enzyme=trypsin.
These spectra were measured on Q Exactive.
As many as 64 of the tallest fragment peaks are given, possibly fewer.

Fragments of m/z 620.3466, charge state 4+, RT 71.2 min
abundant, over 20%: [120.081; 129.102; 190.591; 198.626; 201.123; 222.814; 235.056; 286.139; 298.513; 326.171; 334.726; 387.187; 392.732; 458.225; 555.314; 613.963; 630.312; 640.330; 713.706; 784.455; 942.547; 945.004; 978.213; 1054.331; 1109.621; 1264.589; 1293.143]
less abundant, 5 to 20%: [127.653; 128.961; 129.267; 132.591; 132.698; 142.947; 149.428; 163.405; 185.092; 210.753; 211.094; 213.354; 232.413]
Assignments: y7 784.455; y7++ 392.732; y10 1109.621; y10++ 555.314; b2 201.123; y1-H2O 129.102; b6-H2O 640.330; int. GDI 286.139; int. PDL 326.171; int. LTGD 387.187; int. SEIQ 458.225
Assignment: ISEIQSILTGDIVPDLPDSLKPK - tentative
Neutral mass: 2477.357 Da